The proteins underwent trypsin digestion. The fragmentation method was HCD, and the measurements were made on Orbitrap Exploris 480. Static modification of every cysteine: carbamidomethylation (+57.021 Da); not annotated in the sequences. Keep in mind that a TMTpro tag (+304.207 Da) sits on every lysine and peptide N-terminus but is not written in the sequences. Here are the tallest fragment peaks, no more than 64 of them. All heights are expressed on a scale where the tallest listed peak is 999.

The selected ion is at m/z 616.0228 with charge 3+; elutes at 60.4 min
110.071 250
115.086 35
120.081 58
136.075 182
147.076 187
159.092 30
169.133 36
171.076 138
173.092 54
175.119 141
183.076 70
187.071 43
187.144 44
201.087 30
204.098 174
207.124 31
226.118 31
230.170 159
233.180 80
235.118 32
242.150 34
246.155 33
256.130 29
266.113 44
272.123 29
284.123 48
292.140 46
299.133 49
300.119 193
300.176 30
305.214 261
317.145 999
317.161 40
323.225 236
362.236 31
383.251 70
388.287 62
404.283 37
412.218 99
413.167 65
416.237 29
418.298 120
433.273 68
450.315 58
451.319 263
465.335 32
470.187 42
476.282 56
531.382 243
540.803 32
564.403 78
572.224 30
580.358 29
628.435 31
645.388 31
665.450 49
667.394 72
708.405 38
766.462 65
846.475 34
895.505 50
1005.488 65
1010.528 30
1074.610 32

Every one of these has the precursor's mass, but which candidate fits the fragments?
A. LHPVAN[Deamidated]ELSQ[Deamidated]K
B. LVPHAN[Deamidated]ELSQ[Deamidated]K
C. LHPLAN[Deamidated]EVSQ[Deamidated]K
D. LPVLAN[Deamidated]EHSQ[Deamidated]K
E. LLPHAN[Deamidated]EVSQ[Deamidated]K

Best fit: E
Matching b and y ions: 4 for A, 4 for B, 10 for C, 4 for D and 12 for E.

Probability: 99%
Peak assignments: 451.32 y1; 580.36 y2; 667.39 y3; 766.46 y4; 895.51 y5; 1010.53 y6; 418.30 b1; 531.38 b2; 628.44 b3; 383.25 b4²⁺; 476.28 b6²⁺; 540.80 b7²⁺; 110.07 immonium H; 305.21 tag ion